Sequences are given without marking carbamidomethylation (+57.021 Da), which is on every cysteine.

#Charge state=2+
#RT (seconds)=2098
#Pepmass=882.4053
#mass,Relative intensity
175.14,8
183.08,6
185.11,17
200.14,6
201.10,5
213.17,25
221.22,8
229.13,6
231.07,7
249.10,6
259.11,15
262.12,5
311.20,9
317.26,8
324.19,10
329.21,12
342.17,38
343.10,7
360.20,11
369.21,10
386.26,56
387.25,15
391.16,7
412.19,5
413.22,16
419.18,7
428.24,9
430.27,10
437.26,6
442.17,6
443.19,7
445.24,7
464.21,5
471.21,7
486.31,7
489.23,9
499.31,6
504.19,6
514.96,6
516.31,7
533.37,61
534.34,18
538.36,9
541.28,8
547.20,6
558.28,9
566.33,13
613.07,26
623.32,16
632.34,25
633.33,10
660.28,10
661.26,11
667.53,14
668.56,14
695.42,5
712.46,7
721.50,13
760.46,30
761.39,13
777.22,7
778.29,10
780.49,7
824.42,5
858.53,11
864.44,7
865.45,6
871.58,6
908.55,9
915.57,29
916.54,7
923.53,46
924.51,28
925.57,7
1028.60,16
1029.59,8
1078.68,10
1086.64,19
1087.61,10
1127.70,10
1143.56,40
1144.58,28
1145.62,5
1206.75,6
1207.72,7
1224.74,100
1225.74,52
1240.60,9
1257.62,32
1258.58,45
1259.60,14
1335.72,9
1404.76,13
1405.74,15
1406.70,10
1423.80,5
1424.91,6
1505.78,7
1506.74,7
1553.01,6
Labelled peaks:
175.14,y1
231.07,a2
259.11,b2
342.17,b3-H2O
360.20,b3
369.21,y3-NH3
386.26,y3
387.25,y3 isotope
489.23,b4-H2O
516.31,y4-NH3
533.37,y4
534.34,y4 isotope
632.34,y5
633.33,y5 isotope
660.28,b6-H2O
661.26,b6-NH3
760.46,y6
761.39,y6 isotope
824.42,b7-NH3
923.53,y7
924.51,y7 isotope
1086.64,y8
1087.61,y8 isotope
1143.56,y9
1144.58,y9 isotope
1240.60,y10-NH3
1257.62,y10
1404.76,y11
1405.74,y11 isotope
1505.78,y12
1506.74,y12 isotope
Candidate: EETFNGYYQVFPNR
Confidence: 0.99
Modified residues: none; Formula: C81H110N20O25; Bond coverage: 11 of 13; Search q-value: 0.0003; Residues whose order the peaks leave open: P12-N13

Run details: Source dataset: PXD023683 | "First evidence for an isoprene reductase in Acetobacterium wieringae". The sample: organism: enrichment culture (Acetobacterium wieringae and Comamonas sp.); material: cells; medium: H2/bicarbonate minimal medium; treatment: isoprene; time: 10 days. The protease here was trypsin. Acquired on Orbitrap Fusion Lumos with HCD. Low-resolution MS/MS; allow 0.5 m/z on fragment masses.